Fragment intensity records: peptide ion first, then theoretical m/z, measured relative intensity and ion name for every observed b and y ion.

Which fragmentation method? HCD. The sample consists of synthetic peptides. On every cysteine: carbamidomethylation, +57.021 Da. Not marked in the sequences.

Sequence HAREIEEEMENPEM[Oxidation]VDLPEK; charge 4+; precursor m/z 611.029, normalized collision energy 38
147.113	25	y1
209.103	3	b2
247.627	3	b4^2+
276.155	8	y2
304.169	5	b5^2+
365.204	2	b3
368.690	19	b6^2+
373.208	85	y3
433.212	33	b7^2+
486.292	25	y4
488.736	9	y8^2+
494.247	3	b4
497.733	100	b8^2+
537.263	4	y9^2+
563.253	31	b9^2+
601.319	12	y5
607.331	10	b5
614.266	3	b15^3+
627.775	34	b10^2+
684.796	14	b11^2+
700.388	13	y6
736.374	15	b6
847.423	14	y7
865.416	21	b7
976.466	5	y8
994.459	48	b8
1125.499	10	b9
1254.542	3	b10

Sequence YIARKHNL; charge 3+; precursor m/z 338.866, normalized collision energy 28
132.102	12	y1
246.145	9	y2
369.722	100	y6^2+
383.204	9	y3
426.264	77	y7^2+
738.437	10	y6

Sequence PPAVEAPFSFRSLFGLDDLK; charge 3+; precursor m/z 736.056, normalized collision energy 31
147.113	32	y1
195.113	7	b2
260.197	56	y2
266.150	7	b3
365.218	16	b4
565.298	12	b6
600.314	7	b11^2+
700.372	8	b13^2+
802.417	14	b15^2+
821.435	28	y14^2+
856.954	28	y15^2+
858.959	8	b16^2+
916.473	19	b17^2+
921.475	23	y16^2+
971.009	28	y17^2+
973.986	100	b18^2+
1006.528	28	y18^2+
1030.528	17	b19^2+
1055.054	38	y19^2+

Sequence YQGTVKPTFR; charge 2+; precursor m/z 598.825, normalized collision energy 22
175.119	8	y1
292.129	55	b2
349.151	7	b3
450.198	11	b4
453.264	59	y8^2+
517.293	26	y9^2+
520.288	46	y4
549.267	15	b5
648.383	32	y5
677.362	9	b6
747.451	22	y6
848.499	8	y7
905.520	100	y8
1022.531	7	b9

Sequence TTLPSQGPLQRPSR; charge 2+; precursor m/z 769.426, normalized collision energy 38
175.119	29	y1
203.103	33	b2
262.151	4	y2
359.204	35	y3
427.254	6	y7^2+
455.764	6	y8^2+
519.794	6	y9^2+
611.836	100	y11^2+
668.378	26	y12^2+
718.902	7	y13^2+
853.500	5	y7
910.522	8	y8
1038.580	5	y9
1125.612	10	y10
1179.648	6	b11
1222.665	27	y11
1335.749	5	y12

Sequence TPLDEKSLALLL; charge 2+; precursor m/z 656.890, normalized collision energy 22
132.102	2	y1
199.108	3	b2
245.186	21	y2
312.192	3	b3
358.270	3	y3
427.219	3	b4
429.307	1	y4
478.258	3	b9^2+
534.800	40	b10^2+
556.261	3	b5
557.840	1	y10^2+
591.342	100	b11^2+
606.366	8	y11^2+
629.423	1	y6
684.356	2	b6
771.388	1	b7
884.472	3	b8
886.561	2	y8
955.509	9	b9
1001.588	5	y9
1068.594	34	b10
1114.672	4	y10
1181.678	4	b11

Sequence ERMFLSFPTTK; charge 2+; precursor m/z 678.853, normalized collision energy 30
147.113	78	y1
248.160	63	y2
286.151	7	b2
349.208	8	y3
446.261	63	y4
614.331	28	y10^2+
677.344	16	b5
680.361	13	y6
764.376	24	b6
911.444	100	b7
1071.554	10	y9
1109.545	28	b9
1210.593	16	b10